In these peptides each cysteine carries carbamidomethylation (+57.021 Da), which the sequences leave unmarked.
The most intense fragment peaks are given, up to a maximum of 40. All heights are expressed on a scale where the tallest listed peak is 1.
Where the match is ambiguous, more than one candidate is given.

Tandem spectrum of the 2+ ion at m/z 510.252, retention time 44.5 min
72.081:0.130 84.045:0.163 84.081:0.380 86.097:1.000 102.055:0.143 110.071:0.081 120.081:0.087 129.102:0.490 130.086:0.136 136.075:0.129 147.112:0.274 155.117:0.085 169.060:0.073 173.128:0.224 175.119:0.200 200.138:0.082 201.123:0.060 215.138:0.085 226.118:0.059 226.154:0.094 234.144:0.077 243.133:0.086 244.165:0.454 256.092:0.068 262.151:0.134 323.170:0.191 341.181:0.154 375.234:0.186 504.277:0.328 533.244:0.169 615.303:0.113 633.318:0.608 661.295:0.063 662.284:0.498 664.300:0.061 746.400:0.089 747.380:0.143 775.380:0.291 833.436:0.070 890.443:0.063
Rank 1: EGSIEEISR - confident, 99%
PTMs: none
Formula: C41H70N12O18
Intensity explained: 41%
Cleavages seen: 7 of 8
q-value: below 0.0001
Protein: STIM2 (MEDL_51879, A0A8S3U2D4)
Protein's organism: Mytilus edulis
Neutral mass: 1018.489 Da
Peaks accounted for: 84.045 [Imm-E-H2O]; 86.097 [Imm-L/I]; 102.055 [a1]; 169.060 [b2-H2O]; 175.119 [y1]; 256.092 [b3-H2O]; 262.151 [y2]; 375.234 [y3]; 504.277 [y4]; 615.303 [y5-H2O]; 633.318 [y5]; 746.400 [y6]; 833.436 [y7]

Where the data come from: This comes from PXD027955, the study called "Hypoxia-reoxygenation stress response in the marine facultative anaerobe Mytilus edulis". The sample under study is from Mytilus edulis. Sample details: material: digestive gland mitochondria; extract: phosphoprotein enrichment; treatment: hypoxia-reoxygenation (10 min anoxia, 15 min reoxygenation). Digestion enzyme: trypsin. Mass spectrometer used: Q Exactive.